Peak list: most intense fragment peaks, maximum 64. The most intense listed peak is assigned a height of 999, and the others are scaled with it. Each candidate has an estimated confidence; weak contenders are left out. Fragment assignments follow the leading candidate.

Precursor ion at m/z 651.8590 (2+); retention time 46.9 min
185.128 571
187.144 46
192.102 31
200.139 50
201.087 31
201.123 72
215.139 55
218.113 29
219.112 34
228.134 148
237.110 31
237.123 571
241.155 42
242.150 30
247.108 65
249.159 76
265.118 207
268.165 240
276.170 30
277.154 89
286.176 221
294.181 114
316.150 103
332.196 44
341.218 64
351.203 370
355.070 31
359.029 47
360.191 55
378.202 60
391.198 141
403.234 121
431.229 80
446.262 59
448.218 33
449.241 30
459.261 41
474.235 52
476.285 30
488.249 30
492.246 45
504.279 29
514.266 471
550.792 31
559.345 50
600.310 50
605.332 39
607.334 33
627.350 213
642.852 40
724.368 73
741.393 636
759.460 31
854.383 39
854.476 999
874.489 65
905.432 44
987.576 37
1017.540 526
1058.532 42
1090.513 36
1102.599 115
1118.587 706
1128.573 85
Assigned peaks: y2 = 294.181, y3 = 351.203, y4 = 514.266, y5 = 627.350, y6 = 741.393, y7 = 854.476, y8 = 1017.540, y9 = 1118.587, b2 = 185.128, b3 = 286.176, b4 = 449.241, y2-H2O = 276.170, y2-NH3 = 277.154, y6-NH3 = 724.368, y9-H2O++ = 550.792, y10-H2O++ = 607.334, b3-H2O = 268.165, b4-H2O = 431.229, p-H2O++ = 642.852, internal LT-CO = 187.144, internal LN-CO = 200.139, internal LT = 215.139, internal LN = 228.134, internal TY-CO = 237.123, internal TY-H2O = 247.108, internal TY = 265.118, internal LNL = 341.218, internal LTY-H2O = 360.191, internal LTY = 378.202, internal YLN = 391.198, internal NLYG = 448.218, internal TYLN = 492.246, internal YLNL = 504.279
Top candidate: ALTYLNLYGFK
Certainty: firm, 99%
Lower-ranked matches: none found
PTMs: none; Calculated mass: 1301.7020 Da; Error: +1.1 ppm; Matched intensity: 82%; Backbone bonds with an ion: 8 of 10; Organism: Chlorobaculum tepidum; Neutral mass: 1301.703 Da; Residues whose order the peaks leave open: A1-L2, F10-K11

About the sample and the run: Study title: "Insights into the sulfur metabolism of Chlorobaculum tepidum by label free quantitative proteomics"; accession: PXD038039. Source organism: Chlorobaculum tepidum TLS. Experimental condition: material: extracellular sulfur globules; time: 20 hours post incubation. Peptides were produced with trypsin as the protease. Frag. method: HCD.